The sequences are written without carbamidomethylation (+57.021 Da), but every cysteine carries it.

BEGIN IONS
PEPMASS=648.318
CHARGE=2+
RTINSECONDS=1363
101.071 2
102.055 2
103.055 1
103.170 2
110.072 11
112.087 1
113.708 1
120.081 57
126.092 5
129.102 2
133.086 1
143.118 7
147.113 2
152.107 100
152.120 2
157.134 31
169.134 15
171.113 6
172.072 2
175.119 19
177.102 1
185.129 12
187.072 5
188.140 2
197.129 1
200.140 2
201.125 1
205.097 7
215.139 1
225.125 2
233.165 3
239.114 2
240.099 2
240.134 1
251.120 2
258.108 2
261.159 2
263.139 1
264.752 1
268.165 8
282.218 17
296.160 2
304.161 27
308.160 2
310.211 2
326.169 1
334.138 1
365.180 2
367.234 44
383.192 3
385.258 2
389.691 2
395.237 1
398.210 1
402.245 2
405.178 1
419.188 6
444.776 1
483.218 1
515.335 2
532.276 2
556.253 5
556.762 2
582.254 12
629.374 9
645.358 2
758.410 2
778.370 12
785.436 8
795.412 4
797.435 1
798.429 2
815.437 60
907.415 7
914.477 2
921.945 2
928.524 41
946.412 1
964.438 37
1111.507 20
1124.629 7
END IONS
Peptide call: ALFGEK[Crotonyl]YDER
Confidence: strong, 90%
Close rivals: none found
Modifications: crotonylation on K6
Bonds covered: 8 of 9
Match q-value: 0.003
Organism: Escherichia coli
Measured neutral mass: 1294.621 Da
Order not shown by the fragments: A1-L2
Fragment assignments:
175.119 y1
304.161 y2
419.188 y3
582.254 y4
778.370 y5
389.691 y5 2+
907.415 y6
964.438 y7
1111.507 y8
556.253 y8 2+
185.129 b2
157.134 a2
334.138 int(FGE)
365.180 int(GEK[Crotonyl]-H2O)
383.192 int(GEK[Crotonyl])
102.055 immonium E
112.087 immonium R-NH3
120.081 immonium F

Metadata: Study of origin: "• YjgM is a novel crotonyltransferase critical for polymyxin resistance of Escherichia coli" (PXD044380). Sample species: Escherichia coli. Recorded for this sample: material: whole-cell protein; genotype: wild type; extract: crotonyl-lysine peptide enrichment. The peptides come from proteins digested with trypsin. The measurements used Q Exactive as the mass spectrometer and HCD for fragmentation.